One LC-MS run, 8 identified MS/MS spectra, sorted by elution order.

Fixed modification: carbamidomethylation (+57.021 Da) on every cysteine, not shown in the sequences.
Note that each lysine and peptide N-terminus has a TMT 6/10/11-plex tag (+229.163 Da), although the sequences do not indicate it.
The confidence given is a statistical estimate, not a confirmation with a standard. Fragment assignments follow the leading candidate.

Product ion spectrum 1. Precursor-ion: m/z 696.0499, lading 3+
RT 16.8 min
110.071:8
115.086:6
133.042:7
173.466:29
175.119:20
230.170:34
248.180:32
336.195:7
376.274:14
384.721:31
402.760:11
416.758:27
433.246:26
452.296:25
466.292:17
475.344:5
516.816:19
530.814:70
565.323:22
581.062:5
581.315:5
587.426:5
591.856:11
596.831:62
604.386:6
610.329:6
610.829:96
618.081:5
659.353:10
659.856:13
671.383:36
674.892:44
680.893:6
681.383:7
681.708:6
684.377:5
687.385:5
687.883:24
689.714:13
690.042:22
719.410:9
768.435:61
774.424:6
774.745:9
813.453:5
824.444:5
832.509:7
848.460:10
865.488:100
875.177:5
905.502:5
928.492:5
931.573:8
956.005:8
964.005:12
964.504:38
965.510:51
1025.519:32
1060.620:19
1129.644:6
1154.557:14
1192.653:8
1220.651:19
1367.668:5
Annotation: 175.119 (y1 +R); 671.383 (y6); 336.195 (y6++); 768.435 (y7 +P); 384.721 (y7++); 865.488 (y8 +P); 433.246 (y8++); 1025.519 (y9 +C); 1154.557 (y10 +E); 1367.668 (y12 +NV); 587.426 (b1 +K); 832.509 (b3 +MN); 416.758 (b3++); 931.573 (b4 +V); 466.292 (b4++); 1060.620 (b5 +E); 530.814 (b5++); 1220.651 (b6 +C); 610.829 (b6++); 659.353 (b7++ +P); 956.005 (b13++); 848.460 (y8-NH3); 1192.653 (a6); 689.714 (precursor-H2O+++); 690.042 (precursor-NH3+++); 133.042 (immonium C(cam)); 230.170 (intact tag); 659.856 (b7++ 13C)
Likeliest peptide: KMNVECPPPLTNAR with an M+1 precursor
Confidence: 99%
Bonds covered: 9 of 13
Observed mass: 2085.128 Da (M+1 peak)

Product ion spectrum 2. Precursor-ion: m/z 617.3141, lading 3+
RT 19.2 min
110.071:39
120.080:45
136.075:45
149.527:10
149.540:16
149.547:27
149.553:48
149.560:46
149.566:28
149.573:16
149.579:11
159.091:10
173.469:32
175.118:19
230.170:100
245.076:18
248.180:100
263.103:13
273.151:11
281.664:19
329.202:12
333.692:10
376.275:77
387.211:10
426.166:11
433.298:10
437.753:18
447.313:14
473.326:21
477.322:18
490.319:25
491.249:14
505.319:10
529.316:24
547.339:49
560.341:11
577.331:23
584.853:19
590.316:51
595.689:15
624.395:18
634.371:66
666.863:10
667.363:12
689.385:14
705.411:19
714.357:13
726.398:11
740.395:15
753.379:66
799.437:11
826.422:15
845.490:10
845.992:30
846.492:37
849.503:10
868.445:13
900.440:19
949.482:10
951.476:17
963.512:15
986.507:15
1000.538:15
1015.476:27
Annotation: 376.275 (y1 +K); 490.319 (y2 +N); 547.339 (y3 +G); 634.371 (y4 +S); 705.411 (y5 +A); 949.482 (y7 +N(deam)E); 491.249 (b2 +M(ox)N); 590.316 (b3 +V); 753.379 (b4 +Y); 900.440 (b5 +F); 1015.476 (b6 +N(deam)); 689.385 (b4-CH4SO); 951.476 (b6-CH4SO); 426.166 (internal YFN(deam)); 120.080 (immonium F); 136.075 (immonium Y); 230.170 (intact tag)
Likeliest peptide: M(ox)NVYFN(deam)EASGNK with an M+1 precursor
Confidence: 90%
Bonds covered: 10 of 11
Observed mass: 1848.920 Da (M+1 peak)

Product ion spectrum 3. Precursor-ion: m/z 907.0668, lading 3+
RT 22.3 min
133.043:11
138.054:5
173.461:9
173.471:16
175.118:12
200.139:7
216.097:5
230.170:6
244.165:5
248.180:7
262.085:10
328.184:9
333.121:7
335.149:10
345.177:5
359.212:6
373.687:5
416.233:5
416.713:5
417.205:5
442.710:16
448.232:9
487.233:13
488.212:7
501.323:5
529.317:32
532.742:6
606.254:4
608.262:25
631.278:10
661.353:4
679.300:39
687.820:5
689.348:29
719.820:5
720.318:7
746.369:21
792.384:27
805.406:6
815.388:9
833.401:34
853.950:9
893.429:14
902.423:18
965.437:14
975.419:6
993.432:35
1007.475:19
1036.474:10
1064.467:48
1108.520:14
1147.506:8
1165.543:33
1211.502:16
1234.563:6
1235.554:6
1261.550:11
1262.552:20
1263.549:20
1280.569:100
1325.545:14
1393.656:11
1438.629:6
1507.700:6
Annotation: 175.118 (y1 +R); 335.149 (y2 +C); 448.232 (y3 +L); 608.262 (y4 +C); 679.300 (y5 +A); 792.384 (y6 +L); 893.429 (y7 +T); 1007.475 (y8 +N); 1108.520 (y9 +T); 1165.543 (y10 +G); 1280.569 (y11 +N(deam)); 1393.656 (y12 +I); 1507.700 (y13 +N); 359.212 (b1 +E); 416.233 (b2 +G); 529.317 (b3 +I); 689.348 (b4 +C); 746.369 (b5 +G); 833.401 (b6 +S); 993.432 (b7 +C); 1064.467 (b8 +A); 1211.502 (b9 +M(ox)); 1325.545 (b10 +N); 1438.629 (b11 +I); 1262.552 (y11-H2O); 1263.549 (y11-NH3); 815.388 (b6-H2O); 975.419 (b7-H2O); 1147.506 (b9-CH4SO); 1261.550 (b10-CH4SO); 501.323 (a3); 661.353 (a4); 805.406 (a6); 965.437 (a7); 1036.474 (a8); 216.097 (internal TN); 262.085 (internal M(ox)N); 333.121 (internal AM(ox)N); 133.043 (immonium C(cam)); 230.170 (intact tag)
Likeliest peptide: EGICGSCAM(ox)NIN(deam)GTNTLACLCR with an M+1 precursor
Confidence: 90%
Bonds covered: 21 of 21
Observed mass: 2718.179 Da (M+1 peak)

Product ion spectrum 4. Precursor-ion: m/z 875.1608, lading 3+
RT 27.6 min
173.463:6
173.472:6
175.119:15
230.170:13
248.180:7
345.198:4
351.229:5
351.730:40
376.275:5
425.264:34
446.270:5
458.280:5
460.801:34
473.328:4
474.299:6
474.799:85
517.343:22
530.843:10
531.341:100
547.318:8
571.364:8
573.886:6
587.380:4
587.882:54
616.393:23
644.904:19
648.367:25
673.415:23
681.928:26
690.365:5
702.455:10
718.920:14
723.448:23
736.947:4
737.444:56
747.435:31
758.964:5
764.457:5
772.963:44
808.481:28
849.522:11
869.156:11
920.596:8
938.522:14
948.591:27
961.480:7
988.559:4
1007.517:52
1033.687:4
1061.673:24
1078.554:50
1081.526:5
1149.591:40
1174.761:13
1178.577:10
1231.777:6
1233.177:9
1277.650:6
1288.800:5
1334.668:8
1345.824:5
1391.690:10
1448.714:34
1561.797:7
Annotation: 175.119 (y1 +R); 446.270 (y4 +TAV); 547.318 (y5 +T); 648.367 (y6 +T); 747.435 (y7 +V); 1007.517 (y9 +ME); 1078.554 (y10 +A); 1149.591 (y11 +A); 1277.650 (y12 +Q); 1334.668 (y13 +G); 1391.690 (y14 +G); 1448.714 (y15 +G); 1561.797 (y16 +L); 702.455 (b2 +KD); 351.730 (b2++); 849.522 (b3 +F); 425.264 (b3++); 948.591 (b4 +V); 474.799 (b4++); 1061.673 (b5 +I); 531.341 (b5++); 1174.761 (b6 +L); 587.882 (b6++); 1231.777 (b7 +G); 616.393 (b7++); 1288.800 (b8 +G); 644.904 (b8++); 1345.824 (b9 +G); 673.415 (b9++); 737.444 (b10++ +Q); 772.963 (b11++ +A); 808.481 (b12++ +A); 938.522 (b14++ +ME); 920.596 (a4); 869.156 (precursor-NH3+++); 230.170 (intact tag)
Likeliest peptide: KDFVILGGGQAAMEVTTTAVR with an M+1 precursor
Confidence: 99%
Bonds covered: 16 of 20
Observed mass: 2622.461 Da (M+1 peak)

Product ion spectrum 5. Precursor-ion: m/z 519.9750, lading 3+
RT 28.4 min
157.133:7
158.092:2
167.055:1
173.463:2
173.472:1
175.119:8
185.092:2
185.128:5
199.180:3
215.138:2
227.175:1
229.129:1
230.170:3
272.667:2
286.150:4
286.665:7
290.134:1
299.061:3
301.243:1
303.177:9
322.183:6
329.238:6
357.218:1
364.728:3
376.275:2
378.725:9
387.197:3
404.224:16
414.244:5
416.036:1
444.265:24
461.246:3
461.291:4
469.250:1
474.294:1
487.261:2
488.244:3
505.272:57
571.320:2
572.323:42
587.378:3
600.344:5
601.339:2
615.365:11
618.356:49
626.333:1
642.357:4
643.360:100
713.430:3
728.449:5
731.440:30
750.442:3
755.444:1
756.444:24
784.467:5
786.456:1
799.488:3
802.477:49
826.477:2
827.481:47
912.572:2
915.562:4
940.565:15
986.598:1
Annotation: 175.119 (y1 +R); 303.177 (y3 +GA); 404.224 (y4 +T); 505.272 (y5 +T); 618.356 (y6 +L); 731.440 (y7 +L); 802.477 (y8 +A); 915.562 (y9 +I); 986.598 (y10 +A); 329.238 (b1 +V); 444.265 (b2 +N(deam)); 572.323 (b3 +Q); 643.360 (b4 +A); 756.444 (b5 +I); 827.481 (b6 +A); 940.565 (b7 +L); 158.092 (y1-NH3); 229.129 (y2-NH3); 286.150 (y3-NH3); 387.197 (y4-NH3); 487.261 (y5-H2O); 488.244 (y5-NH3); 600.344 (y6-H2O); 713.430 (y7-H2O); 357.218 (y7-H2O++); 784.467 (y8-H2O); 626.333 (b4-NH3); 301.243 (a1); 615.365 (a4); 728.449 (a5); 799.488 (a6); 912.572 (a7); 157.133 (internal AI-CO); 185.128 (internal AI); 199.180 (internal LL-CO); 215.138 (internal LT); 227.175 (internal LL); 230.170 (intact tag)
Likeliest peptide: VN(deam)QAIALLTTGAR
Confidence: 99%
Bonds covered: 11 of 12
Observed mass: 1556.903 Da

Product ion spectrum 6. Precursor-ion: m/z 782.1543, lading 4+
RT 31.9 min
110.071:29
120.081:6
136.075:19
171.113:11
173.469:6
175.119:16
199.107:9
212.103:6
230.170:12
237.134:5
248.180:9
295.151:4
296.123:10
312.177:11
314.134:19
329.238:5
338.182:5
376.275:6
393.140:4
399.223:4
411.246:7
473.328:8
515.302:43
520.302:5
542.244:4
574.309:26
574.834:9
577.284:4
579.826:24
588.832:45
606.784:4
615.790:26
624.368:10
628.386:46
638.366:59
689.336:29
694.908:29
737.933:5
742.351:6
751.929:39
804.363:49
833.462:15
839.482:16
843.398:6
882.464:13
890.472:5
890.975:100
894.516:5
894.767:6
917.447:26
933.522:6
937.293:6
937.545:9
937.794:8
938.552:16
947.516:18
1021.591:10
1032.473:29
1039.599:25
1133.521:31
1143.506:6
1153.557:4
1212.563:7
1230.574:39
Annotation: 175.119 (y1 +R); 312.177 (y2 +H); 411.246 (y3 +V); 574.309 (y4 +Y); 689.336 (y5 +D); 804.363 (y6 +D); 917.447 (y7 +I); 1032.473 (y8 +D); 1133.521 (y9 +T); 1230.574 (y10 +P); 615.790 (y10++); 515.302 (b3 +GLD); 628.386 (b4 +I); 839.482 (b6 +PN); 938.552 (b7 +V); 1039.599 (b8 +T); 588.832 (b9++ +H); 638.366 (b10++ +V); 694.908 (b11++ +I); 751.929 (b12++ +N); 833.462 (b13++ +Y); 890.975 (b14++ +D); 947.516 (b15++ +L); 295.151 (y2-NH3); 1212.563 (y10-H2O); 606.784 (y10-H2O++); 1021.591 (b8-H2O); 579.826 (b9-H2O++); 882.464 (b14-NH3++); 171.113 (internal PT-CO); 199.107 (internal PT); 212.103 (internal PN); 237.134 (internal HV); 296.123 (internal PTD-H2O); 314.134 (internal PTD); 338.182 (internal VTH); 393.140 (internal NYD); 542.244 (internal PTDID); 110.071 (immonium H); 136.075 (immonium Y); 230.170 (intact tag)
Likeliest peptide: GLDIPNVTHVINYDLPTDIDDYVHR with an M+2 precursor
Confidence: 99%
Bonds covered: 21 of 24
Observed mass: 3124.588 Da (M+2 peak)

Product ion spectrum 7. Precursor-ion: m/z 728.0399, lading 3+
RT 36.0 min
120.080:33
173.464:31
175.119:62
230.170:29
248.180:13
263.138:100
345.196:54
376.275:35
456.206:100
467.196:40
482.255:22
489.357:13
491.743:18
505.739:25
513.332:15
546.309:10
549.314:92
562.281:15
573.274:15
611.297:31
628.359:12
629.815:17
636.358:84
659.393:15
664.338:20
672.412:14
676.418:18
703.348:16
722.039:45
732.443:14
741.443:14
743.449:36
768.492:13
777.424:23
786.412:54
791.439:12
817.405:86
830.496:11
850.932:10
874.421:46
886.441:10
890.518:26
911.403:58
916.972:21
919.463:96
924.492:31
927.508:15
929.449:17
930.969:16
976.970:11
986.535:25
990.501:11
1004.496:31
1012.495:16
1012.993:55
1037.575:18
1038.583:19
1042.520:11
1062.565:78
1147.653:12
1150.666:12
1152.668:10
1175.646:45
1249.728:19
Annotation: 175.119 (y1 +R); 549.314 (y4 +NIF); 664.338 (y5 +D); 777.424 (y6 +I); 924.492 (y7 +F); 1037.575 (y8 +L); 1150.666 (y9 +L); 1249.728 (y10 +V); 786.412 (y13++ +GQD(na)); 850.932 (y14++ +E); 919.463 (y15++ +H); 345.196 (b1 +D); 482.255 (b2 +H); 611.297 (b3 +E); 467.196 (b6++ +GQD(na)); 573.274 (b8++ +VL); 629.815 (b9++ +L); 703.348 (b10++ +F); 817.405 (b12++ +ID); 874.421 (b13++ +N); 930.969 (b14++ +I); 1004.496 (b15++ +F); 722.039 (precursor-H2O+++); 120.080 (immonium F); 230.170 (intact tag); 1038.583 (y8 13C)
Likeliest peptide: DHEGQDVLLFIDNIFR and a sodium ion in place of a proton (+21.982 Da), position not fixed by the fragments
Confidence: 90%
Observed mass: 2181.098 Da

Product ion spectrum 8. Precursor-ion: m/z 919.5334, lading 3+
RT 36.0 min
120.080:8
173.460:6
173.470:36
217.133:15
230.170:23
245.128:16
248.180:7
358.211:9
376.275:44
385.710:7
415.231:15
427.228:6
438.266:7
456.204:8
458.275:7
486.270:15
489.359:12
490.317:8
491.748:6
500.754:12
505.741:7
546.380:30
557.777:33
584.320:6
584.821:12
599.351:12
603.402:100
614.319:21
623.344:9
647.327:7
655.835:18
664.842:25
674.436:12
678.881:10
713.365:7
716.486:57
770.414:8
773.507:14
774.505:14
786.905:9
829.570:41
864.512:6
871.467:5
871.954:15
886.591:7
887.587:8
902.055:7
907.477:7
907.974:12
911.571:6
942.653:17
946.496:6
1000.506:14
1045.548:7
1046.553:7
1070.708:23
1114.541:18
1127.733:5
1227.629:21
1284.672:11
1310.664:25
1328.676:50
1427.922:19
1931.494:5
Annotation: 376.275 (y1 +K); 489.359 (y2 +L); 546.380 (y3 +G); 603.402 (y4 +G); 716.486 (y5 +I); 829.570 (y6 +L); 942.653 (y7 +L); 1070.708 (y9 +GA); 1427.922 (y12 +PFL); 438.266 (b2 +AH); 623.344 (b4 +AN); 770.414 (b5 +F); 385.710 (b5++); 871.467 (b6 +T); 1000.506 (b7 +E); 500.754 (b7++); 1114.541 (b8 +N); 557.777 (b8++); 1227.629 (b9 +L); 614.319 (b9++); 1328.676 (b10 +T); 664.842 (b10++); 713.365 (b11++ +P); 786.905 (b12++ +F); 871.954 (b14++ +LG); 907.477 (b15++ +A); 427.228 (b6-H2O++); 491.748 (b7-H2O++); 1310.664 (b10-H2O); 655.835 (b10-H2O++); 217.133 (internal PF-CO); 245.128 (internal PF); 358.211 (internal PFL); 415.231 (internal PFLG); 486.270 (internal PFLGA); 599.351 (internal PFLGAL); 120.080 (immonium F); 230.170 (intact tag); 907.974 (b15++ 13C)
Likeliest peptide: AHANFTENLTPFLGALLIGGLK with an M+1 precursor
Confidence: 99%
Bonds covered: 19 of 21
Observed mass: 2755.578 Da (M+1 peak)

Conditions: The specimen is from Thermochaetoides thermophila. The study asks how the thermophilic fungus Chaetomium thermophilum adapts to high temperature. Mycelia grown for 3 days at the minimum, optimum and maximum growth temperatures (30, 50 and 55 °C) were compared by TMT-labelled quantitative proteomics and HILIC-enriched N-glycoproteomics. Sample conditions: strain: CGMCC 3.17990; material: mycelium; medium: CCM medium; time: 3 days growth; temperature: 30, 50 and 55 °C mixed in one TMT set; fraction: 18. Enzyme used for proteolysis: trypsin. The instrument in this experiment was Q Exactive Plus; ions were fragmented by HCD.